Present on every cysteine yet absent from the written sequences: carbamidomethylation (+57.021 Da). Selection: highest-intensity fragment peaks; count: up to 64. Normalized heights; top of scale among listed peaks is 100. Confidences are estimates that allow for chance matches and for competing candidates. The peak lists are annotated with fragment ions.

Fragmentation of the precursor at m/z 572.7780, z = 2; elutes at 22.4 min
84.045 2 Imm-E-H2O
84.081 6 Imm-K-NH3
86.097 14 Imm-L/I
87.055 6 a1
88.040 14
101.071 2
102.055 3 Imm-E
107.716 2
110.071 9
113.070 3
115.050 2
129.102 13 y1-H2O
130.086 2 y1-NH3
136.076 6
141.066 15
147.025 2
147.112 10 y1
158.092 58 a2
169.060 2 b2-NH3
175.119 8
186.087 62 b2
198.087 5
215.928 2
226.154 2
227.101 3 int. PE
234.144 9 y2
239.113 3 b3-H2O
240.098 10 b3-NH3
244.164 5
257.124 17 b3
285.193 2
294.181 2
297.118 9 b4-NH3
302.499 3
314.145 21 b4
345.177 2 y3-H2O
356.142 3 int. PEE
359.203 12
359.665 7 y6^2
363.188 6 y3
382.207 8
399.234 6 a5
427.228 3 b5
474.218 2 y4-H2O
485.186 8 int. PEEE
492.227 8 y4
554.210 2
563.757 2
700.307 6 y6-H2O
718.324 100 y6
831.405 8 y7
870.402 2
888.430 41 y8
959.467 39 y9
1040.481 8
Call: NAAGLPEEESK - 99%
Modified residues: none
Chemical formula: C47H77N13O20
Calculated monoisotopic mass: 1143.5408 Da
Explained intensity: 81%
Source protein: Methenyltetrahydrofolate synthase domain-containing protein (100123721, A0A7M7GHC4)
Protein positions: 242-252
Species: Nasonia vitripennis
Precursor neutral mass: 1143.541 Da
Stretches of unproven order: N1-A2, P6-E7

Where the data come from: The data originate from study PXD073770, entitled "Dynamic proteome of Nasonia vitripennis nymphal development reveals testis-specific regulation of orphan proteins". The sample comes from Nasonia vitripennis. Digest: trypsin. Data were collected on Q Exactive HF.